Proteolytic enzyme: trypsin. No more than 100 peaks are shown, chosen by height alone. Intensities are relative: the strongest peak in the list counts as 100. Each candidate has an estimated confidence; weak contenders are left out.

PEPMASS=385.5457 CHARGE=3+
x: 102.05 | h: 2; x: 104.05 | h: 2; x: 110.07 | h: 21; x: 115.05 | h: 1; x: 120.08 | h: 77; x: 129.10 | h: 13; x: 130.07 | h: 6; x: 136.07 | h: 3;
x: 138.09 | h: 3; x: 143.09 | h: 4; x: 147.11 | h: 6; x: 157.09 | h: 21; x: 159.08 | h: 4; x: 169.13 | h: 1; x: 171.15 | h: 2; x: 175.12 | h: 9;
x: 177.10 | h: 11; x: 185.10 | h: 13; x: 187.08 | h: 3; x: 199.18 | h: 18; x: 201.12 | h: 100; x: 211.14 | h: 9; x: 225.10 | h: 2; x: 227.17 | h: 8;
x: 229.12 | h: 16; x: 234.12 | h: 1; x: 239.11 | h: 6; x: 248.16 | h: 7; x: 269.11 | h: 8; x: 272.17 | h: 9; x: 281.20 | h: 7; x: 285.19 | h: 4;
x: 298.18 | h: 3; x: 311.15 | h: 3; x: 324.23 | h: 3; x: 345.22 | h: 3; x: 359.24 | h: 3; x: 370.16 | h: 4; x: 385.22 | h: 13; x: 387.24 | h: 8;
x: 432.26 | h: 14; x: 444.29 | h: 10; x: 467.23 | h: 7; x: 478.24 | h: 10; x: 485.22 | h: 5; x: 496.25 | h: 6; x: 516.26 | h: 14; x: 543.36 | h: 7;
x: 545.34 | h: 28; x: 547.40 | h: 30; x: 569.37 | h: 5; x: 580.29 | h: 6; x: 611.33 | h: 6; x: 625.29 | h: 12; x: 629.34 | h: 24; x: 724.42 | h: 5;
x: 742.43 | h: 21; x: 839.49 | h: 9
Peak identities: 201.12 [a2] | 629.34 [y5] | 742.43 [y6] | 110.07 [imm(H)] | 229.12 [b2] | 516.26 [y4] | 129.10 [y1-H2O] | 839.49 [y7] | 248.16 [y2] | 147.11 [y1] | 611.33 [y5-H2O] | 724.42 [y6-H2O] | 370.16 [int. MHT] | 298.18 [int. LSP] | 324.23 [int. PLL] | 104.05 [imm(M)]
Rank 1: DLSPLLMHTK - confident, 99%
Mods: none | Chemical formula: C51H87N13O15S | Calculated mass: 1153.6165 Da | Share of listed intensity explained: 39% | Bonds covered: 7 of 9 | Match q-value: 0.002 | Order not shown by the fragments: D1-L2, M7-H8